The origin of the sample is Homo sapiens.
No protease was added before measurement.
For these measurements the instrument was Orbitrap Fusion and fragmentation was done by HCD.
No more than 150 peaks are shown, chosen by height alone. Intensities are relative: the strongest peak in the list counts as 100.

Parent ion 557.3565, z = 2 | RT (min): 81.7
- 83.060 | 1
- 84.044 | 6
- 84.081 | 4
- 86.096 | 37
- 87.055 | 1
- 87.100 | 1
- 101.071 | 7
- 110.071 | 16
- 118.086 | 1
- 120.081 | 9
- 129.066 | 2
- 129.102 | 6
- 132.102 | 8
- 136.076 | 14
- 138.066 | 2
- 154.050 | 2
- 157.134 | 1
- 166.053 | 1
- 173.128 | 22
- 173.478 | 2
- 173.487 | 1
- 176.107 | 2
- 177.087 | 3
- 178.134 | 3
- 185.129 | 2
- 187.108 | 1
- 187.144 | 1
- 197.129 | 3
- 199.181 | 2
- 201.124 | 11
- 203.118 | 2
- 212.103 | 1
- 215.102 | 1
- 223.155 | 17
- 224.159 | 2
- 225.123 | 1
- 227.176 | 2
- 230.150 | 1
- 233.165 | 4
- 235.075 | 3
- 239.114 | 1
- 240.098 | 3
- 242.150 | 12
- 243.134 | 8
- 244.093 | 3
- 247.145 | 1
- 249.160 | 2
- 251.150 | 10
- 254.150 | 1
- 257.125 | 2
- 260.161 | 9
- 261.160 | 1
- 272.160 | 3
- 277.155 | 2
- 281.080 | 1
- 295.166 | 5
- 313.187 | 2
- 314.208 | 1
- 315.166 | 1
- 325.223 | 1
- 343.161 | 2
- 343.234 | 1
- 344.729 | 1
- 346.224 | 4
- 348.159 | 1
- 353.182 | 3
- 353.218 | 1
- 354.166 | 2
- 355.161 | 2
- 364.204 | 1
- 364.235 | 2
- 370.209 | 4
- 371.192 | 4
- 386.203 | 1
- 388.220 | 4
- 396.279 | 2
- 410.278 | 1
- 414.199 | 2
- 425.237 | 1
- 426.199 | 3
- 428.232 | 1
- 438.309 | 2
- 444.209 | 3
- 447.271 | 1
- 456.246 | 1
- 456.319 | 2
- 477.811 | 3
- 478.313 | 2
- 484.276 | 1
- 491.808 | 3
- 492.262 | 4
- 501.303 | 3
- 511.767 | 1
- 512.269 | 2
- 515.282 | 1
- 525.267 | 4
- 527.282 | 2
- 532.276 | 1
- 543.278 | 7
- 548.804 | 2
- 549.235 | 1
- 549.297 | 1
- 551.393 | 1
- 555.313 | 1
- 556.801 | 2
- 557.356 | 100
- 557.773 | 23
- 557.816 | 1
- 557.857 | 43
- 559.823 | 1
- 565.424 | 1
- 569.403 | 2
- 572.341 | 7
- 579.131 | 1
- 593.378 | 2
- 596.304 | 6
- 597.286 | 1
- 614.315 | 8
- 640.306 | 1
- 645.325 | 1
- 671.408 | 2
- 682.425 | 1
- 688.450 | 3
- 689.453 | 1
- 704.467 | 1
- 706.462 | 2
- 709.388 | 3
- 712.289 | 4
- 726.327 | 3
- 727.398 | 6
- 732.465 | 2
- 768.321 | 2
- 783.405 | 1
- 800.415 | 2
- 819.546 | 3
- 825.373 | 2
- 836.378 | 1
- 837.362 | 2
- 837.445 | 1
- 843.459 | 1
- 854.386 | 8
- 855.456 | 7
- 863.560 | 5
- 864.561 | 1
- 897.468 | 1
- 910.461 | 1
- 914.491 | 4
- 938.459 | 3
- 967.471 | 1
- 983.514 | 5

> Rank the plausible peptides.
HILTKILYL 0.99

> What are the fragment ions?
- 132.10: y_1
- 295.17: y_2
- 863.56: y_7
- 251.15: b_2
- 364.24: b_3
- 593.38: b_5
- 706.46: b_6
- 819.55: b_7
- 410.28: b_7++
- 491.81: b_8++
- 277.16: y_2-H2O
- 732.47: y_6-H2O
- 346.22: b_3-H2O
- 447.27: b_4-H2O
- 688.45: b_6-H2O
- 344.73: b_6-H2O++
- 223.16: a_2
- 557.36: prec++
- 325.22: internal-LTK-H2O
- 343.23: internal-LTK
- 456.32: internal-ILTK
- 84.08: Imm-K-NH3
- 86.10: Imm-L/I
- 110.07: Imm-H
- 136.08: Imm-Y
- 87.10: Imm-L/I iso1
- 224.16: a_2 iso1
- 557.86: prec++ iso1
- 689.45: b_6-H2O iso1
- 864.56: y_7 iso1
Probably mixed in: SLAGDVALQQL, 2+, precursor 557.81. Ions: b_2 201.12, y_2 260.16, b_3 272.16, y_3 388.22, b_5 444.21, y_4 501.30, b_6 543.28, y_5 572.34, b_7 614.32, y_6 671.41, b_8 727.40, y_8 843.46, b_9 855.46, y_9 914.49, b_10 983.51